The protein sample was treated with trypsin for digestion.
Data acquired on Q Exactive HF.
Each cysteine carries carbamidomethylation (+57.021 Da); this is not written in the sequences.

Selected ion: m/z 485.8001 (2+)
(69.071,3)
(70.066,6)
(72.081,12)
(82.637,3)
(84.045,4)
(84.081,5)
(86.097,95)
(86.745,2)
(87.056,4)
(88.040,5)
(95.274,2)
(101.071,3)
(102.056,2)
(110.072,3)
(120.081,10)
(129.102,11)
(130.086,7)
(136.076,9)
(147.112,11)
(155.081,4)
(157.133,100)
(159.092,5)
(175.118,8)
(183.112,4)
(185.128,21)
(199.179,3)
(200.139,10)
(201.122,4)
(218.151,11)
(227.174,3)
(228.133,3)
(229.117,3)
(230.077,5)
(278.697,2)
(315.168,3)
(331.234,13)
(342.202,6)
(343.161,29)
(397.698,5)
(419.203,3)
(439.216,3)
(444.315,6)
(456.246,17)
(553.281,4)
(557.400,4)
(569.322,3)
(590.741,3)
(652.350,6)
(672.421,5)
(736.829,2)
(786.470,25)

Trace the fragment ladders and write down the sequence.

The neutral mass calculated from the precursor m/z 485.8001 and charge 2+ is 969.586 Da.

Take water plus a proton (19.018) as the start and read the y series from the C-terminus:
y1 147.112: +128.094 = K
y2 218.151: +71.039 = A
y3 331.234: +113.083 = L/I
y4 444.315: +113.081 = L/I
y5 557.400: +113.085 = L/I
y6 672.421: +115.021 = D
y7 786.470: +114.049 = N
The gap from the last y ion to the whole peptide (MH+) is 184.12, which corresponds to a gap that may be A + L/I (this step gives no order)

Together the steps give (184.12 Da)NDLLLAK, with each open stretch written as its mass. Any L could be I.

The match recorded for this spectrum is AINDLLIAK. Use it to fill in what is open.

184.12: AI, 184.121 by calculation
Total: 969.586 Da calculated, 969.586 Da from the precursor.

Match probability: 0.99
Annotation: {"84.08": "imm K-NH3", "86.10": "imm L/I", "87.06": "imm N", "88.04": "imm D", "129.10": "y1-H2O", "130.09": "y1-NH3", "147.11": "y1", "157.13": "a2", "185.13": "b2", "199.18": "int. LL-CO", "200.14": "y2-H2O", "201.12": "y2-NH3", "218.15": "y2", "227.17": "int. LL", "228.13": "int. IN", "229.12": "int. DL", "230.08": "int. ND", "331.23": "y3", "342.20": "int. DLL", "343.16": "int. IND", "444.32": "y4", "456.25": "int. INDL", "557.40": "y5", "672.42": "y6", "786.47": "y7"}